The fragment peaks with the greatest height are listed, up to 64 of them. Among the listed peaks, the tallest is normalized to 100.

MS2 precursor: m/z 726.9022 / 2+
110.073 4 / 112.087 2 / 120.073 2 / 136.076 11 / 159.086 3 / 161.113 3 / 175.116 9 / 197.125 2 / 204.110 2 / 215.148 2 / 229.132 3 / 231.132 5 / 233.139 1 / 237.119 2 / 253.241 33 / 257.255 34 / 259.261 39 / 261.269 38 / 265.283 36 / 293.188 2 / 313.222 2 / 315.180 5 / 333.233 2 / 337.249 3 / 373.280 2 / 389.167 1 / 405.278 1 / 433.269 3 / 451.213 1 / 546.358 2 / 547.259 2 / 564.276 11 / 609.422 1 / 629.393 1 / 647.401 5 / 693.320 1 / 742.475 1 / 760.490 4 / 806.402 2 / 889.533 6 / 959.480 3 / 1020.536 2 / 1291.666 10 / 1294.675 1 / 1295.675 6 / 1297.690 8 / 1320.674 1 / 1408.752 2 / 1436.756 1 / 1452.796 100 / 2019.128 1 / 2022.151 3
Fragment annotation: 175.116 -> y1 +R, 564.276 -> y4 +PYE, 693.320 -> y5 +E, 806.402 -> y6 +L, 1020.536 -> y8 +LT, 433.269 -> b1 +[TMTpro]-Q, 546.358 -> b2 +L, 647.401 -> b3 +T, 760.490 -> b4 +L, 889.533 -> b5 +E, 547.259 -> y4-NH3, 629.393 -> b3-H2O, 742.475 -> b4-H2O, 405.278 -> a1, 1452.796 -> parent, 112.087 -> immonium R-NH3, 136.076 -> immonium Y
Call: [TMTpro]-QLTLEPYER [very likely, 90%]
Share of listed intensity explained: 38%
Bond coverage: 6 of 8
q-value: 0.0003
Neutral mass: 1451.790 Da

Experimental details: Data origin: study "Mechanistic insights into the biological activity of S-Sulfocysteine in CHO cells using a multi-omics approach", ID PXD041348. Source organism: Cricetulus griseus. Experimental condition: run type: fraction series; strain: CHO-K1 GS; material: cells; extract: tryptic peptides, high pH reversed-phase fraction; fraction: fraction 2. Digestion protease: trypsin. Instrument for these spectra: timsTOF Pro.